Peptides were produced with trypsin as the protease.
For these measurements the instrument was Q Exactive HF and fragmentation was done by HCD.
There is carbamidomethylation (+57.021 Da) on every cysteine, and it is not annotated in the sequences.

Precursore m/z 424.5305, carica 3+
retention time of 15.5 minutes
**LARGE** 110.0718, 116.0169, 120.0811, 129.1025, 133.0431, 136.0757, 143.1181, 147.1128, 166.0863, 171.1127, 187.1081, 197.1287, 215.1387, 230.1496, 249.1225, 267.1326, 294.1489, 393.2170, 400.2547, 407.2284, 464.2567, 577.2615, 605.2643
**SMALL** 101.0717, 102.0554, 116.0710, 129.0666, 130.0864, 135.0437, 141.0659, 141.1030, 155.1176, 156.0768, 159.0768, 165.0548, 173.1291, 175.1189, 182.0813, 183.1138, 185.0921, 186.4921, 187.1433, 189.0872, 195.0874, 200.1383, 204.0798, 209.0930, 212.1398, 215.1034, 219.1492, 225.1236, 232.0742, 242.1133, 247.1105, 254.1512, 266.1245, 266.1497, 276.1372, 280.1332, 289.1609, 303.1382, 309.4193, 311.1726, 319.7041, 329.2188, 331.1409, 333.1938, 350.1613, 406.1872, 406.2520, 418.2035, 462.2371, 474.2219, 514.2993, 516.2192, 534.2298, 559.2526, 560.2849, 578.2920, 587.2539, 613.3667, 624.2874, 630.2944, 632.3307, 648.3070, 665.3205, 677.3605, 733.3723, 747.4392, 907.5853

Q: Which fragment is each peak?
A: 147.1128 [y1] | 294.1489 [y2] | 393.2170 [y3] | 464.2567 [y4] | 624.2874 [y5] | 333.1938 [b3] | 462.2371 [b4] | 577.2615 [b5] | 648.3070 [b6] | 129.1025 [y1-H2O] | 130.0864 [y1-NH3] | 230.1496 [y2-CH4SO] | 276.1372 [y2-H2O] | 329.2188 [y3-CH4SO] | 400.2547 [y4-CH4SO] | 560.2849 [y5-CH4SO] | 559.2526 [b5-H2O] | 280.1332 [b5-H2O++] | 630.2944 [b6-H2O] | 102.0554 [immonium E] | 120.0811 [immonium F] | 133.0431 [immonium C(cam)]

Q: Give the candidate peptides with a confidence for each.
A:
#1 KGFEDACAVM[Oxidation]K (high, 99%)

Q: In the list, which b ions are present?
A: b3, b4, b5 and b6.

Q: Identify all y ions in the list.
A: y1, y2, y3, y4 and y5.

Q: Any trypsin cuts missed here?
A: 1; cleavage was missed after K1.